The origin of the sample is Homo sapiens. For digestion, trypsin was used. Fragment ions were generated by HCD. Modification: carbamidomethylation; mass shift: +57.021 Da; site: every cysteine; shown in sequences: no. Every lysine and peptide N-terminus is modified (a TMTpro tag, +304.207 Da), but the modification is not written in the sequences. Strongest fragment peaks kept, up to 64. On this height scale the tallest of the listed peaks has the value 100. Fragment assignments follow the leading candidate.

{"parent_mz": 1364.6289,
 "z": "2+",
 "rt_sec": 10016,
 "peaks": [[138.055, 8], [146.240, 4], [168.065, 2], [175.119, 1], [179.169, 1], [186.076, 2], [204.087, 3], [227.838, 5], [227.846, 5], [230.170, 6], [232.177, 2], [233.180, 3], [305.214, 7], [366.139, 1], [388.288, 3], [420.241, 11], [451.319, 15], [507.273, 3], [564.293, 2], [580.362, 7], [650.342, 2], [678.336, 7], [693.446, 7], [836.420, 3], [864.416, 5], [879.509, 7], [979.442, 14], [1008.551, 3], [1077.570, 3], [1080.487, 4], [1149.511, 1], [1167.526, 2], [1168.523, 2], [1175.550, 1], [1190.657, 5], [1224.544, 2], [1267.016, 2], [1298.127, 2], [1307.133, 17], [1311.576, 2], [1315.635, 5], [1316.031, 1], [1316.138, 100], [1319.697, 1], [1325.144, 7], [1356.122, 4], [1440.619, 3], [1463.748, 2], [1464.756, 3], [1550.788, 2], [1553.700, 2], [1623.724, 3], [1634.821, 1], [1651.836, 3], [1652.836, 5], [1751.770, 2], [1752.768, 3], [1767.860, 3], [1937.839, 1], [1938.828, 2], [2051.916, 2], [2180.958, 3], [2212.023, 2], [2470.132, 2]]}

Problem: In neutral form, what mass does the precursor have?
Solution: M = (m/z − 1.00728) × 2 = 2727.243 Da.

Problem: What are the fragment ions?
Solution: 451.319: y1, 979.442: b6, 420.241: b1, 678.336: b4, 580.362: y2, 305.214: cleaved tag, 693.446: y3, 879.509: y5, 1315.635: precursor-H3PO4++, 1652.836: y13-H3PO4 iso1, 864.416: b5, 1190.657: y8-H3PO4, 1356.122: precursor-NH3++, 1080.487: b7, 1440.619: b11, 1008.551: y6, 507.273: b2, 1077.570: y7-H3PO4, 1651.836: y13-H3PO4, 836.420: a5, 1752.768: b14-H3PO4 iso1, 1464.756: y11-H3PO4 iso1, 1168.523: b8 iso1, 1550.788: y12-H3PO4, 650.342: a4, 1224.544: b9, 1311.576: b10, 1553.700: b12, 1167.526: b8, 564.293: b3, 1463.748: y11-H3PO4, 1751.770: b14-H3PO4, 1938.828: b16-H3PO4 iso1, 1149.511: b8-H2O, 1319.697: y9-H3PO4, 1175.550: y7, 1937.839: b16-H3PO4

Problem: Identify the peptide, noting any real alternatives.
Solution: DSGNWDTSGSELS[+79.9663]EGELEK
Estimated probability: 99%

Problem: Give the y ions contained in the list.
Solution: y1, y2, y3, y5, y6 and y7.

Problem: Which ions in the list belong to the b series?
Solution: b1, b2, b3, b4, b5, b6, b7, b8, b9, b10, b11 and b12.